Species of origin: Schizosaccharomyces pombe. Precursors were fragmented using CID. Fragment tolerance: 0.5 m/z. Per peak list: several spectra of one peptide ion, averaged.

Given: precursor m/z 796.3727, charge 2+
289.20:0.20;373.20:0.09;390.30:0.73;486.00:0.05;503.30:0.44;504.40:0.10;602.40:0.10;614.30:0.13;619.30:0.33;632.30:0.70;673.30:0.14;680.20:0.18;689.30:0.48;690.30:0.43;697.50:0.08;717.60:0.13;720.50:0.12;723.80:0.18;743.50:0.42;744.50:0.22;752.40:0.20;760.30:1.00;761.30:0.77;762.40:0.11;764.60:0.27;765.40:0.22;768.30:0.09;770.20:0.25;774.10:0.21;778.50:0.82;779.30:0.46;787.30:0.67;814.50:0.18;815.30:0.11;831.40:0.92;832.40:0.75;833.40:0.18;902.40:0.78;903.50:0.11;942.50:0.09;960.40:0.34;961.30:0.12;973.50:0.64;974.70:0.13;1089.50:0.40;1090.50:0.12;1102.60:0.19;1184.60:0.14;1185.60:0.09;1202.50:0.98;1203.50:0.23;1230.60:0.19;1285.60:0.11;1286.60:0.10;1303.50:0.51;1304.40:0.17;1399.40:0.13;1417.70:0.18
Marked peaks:
289.20: y2
390.30: y3
503.30: y4
632.30: y5
760.30: y6
831.40: y7
902.40: y8
973.50: y9
1102.60: y10
1230.60: y11
689.30: y12++
619.30: b5
960.40: b9
1089.50: b10
1202.50: b11
1303.50: b12
1417.70: b13
373.20: y3-NH3
614.30: y5-H2O
673.30: b6-NH3
1184.60: b11-H2O
1285.60: b12-H2O
787.30: parent-H2O++
504.40: y4 iso1
903.50: y8 iso1
961.30: b9 iso1
1090.50: b10 iso1
1185.60: b11-H2O iso1
1203.50: b11 iso1
1286.60: b12-H2O iso1
1304.40: b12 iso1
Top candidate: DVM[+15.9949]QEAAAQELTNR
Confidence: high
Modified residues: oxidation on M3
Calculated mass: 1590.7308 Da
Explained intensity: 62%
Backbone bonds with an ion: 12 of 13
Source protein: General negative regulator of transcription subunit 2 (not2, P87240)
Order not shown by the fragments: D1-V2